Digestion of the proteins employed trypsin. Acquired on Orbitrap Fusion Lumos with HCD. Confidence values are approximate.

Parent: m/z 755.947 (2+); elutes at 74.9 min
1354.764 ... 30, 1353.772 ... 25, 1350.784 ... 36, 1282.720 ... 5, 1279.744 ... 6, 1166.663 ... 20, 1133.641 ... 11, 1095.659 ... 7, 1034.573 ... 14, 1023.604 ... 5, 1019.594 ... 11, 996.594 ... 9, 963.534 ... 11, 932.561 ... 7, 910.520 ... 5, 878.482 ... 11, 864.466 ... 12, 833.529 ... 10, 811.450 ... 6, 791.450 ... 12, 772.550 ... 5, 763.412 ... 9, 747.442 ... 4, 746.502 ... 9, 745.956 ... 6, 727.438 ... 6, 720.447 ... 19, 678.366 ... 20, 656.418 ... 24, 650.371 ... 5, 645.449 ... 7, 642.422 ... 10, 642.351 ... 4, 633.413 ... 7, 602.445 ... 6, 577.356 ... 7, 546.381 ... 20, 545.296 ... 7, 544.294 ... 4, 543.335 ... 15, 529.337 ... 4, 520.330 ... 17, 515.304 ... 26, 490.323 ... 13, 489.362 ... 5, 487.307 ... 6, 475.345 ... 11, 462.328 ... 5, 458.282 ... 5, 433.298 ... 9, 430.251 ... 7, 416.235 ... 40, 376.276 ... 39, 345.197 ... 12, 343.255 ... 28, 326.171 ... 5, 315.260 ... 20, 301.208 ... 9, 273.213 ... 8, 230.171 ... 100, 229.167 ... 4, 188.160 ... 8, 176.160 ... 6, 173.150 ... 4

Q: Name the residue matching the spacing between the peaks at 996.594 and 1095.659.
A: Between the peaks lies a gap of 99.065, matching valine (V), for which the residue mass is 99.068.

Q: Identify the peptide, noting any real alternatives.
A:
1. [+229.1629]-ADVYLSLSGK[+229.1629] - 0.99

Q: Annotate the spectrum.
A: 230.171 -> whole tag, 273.213 -> a1, 301.208 -> b1, 376.276 -> y1, 416.235 -> b2, 433.298 -> y2, 487.307 -> a3, 515.304 -> b3, 520.330 -> y3, 633.413 -> y4, 650.371 -> a4, 678.366 -> b4, 720.447 -> y5, 747.442 -> parent-NH3(2+), 791.450 -> b5, 833.529 -> y6, 878.482 -> b6, 996.594 -> y7, 1095.659 -> y8
Looks chimeric with: [+229.1629]-LFSGETVAVK[+229.1629]/2 at m/z 754.96, with 475.345 -> y2, 490.323 -> b2, 546.381 -> y3, 577.356 -> b3, 645.449 -> y4, 746.502 -> y5, 763.412 -> b5, 864.466 -> b6, 932.561 -> y7, 963.534 -> b7, 1019.594 -> y8, 1034.573 -> b8, 1133.641 -> b9, 1166.663 -> y9